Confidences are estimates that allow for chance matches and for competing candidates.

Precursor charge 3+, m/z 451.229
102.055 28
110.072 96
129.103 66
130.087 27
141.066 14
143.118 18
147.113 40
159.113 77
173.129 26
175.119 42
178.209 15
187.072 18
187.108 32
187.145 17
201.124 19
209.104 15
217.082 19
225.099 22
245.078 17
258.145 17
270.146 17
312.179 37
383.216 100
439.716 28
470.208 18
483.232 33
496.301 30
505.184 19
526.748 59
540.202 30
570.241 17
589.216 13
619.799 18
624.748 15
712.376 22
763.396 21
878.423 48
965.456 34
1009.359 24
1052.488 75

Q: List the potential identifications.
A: ISVSSN[Deamidated]GDKSTQK, very strong

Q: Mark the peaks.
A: [(129.103, "y1-H2O"), (130.087, "y1-NH3"), (147.113, "y1"), (173.129, "a2"), (201.124, "b2"), (258.145, "y2-NH3"), (439.716, "y8 2+"), (483.232, "y9 2+"), (526.748, "y10 2+"), (619.799, "y12 2+"), (763.396, "y7"), (878.423, "y8"), (965.456, "y9"), (1052.488, "y10")]

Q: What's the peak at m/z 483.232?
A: The peak at m/z 483.232 is assigned to y9 2+, which represents the last 9 residues (SNGDKSTQK), charge 2+.